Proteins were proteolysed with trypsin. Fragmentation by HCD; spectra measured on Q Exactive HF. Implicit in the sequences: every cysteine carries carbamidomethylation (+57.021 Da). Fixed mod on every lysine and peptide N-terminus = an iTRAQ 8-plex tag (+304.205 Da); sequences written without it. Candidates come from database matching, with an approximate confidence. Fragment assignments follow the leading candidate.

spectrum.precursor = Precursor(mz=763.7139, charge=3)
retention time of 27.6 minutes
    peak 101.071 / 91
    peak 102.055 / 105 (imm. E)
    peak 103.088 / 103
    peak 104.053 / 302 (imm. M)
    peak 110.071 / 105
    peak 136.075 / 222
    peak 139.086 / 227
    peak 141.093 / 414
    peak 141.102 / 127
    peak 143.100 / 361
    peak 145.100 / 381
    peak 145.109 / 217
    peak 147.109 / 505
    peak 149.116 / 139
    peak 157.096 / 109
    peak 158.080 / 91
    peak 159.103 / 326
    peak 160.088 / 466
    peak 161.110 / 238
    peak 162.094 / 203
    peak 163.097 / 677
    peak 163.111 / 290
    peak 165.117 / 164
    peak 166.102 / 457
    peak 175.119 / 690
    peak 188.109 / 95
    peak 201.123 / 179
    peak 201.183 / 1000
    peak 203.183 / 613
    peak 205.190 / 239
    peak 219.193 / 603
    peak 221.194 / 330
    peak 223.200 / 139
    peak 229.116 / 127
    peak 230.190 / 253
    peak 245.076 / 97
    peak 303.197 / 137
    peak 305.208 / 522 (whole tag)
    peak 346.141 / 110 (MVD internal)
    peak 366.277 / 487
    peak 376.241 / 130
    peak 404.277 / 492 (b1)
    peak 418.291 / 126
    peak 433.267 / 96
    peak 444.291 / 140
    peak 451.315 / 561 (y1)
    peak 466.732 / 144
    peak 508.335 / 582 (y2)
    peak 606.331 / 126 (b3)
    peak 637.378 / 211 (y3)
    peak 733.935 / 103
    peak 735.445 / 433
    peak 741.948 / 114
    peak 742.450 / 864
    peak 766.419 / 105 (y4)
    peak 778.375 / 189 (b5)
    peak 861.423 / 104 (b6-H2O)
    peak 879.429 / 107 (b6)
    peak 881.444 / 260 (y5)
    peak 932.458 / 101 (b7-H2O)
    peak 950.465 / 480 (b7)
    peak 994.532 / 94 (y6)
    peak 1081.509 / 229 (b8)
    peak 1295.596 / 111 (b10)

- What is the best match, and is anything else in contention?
  VSDGDTAMVDIDEEGK
Match probability: 99%

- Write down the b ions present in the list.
  b1, b3, b5, b6, b7, b8 and b10.

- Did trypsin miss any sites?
  No site was missed.

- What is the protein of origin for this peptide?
  ATP-dependent Clp protease ATPase subunit (MAE_59550, B0JJ69), residues 789 to 804.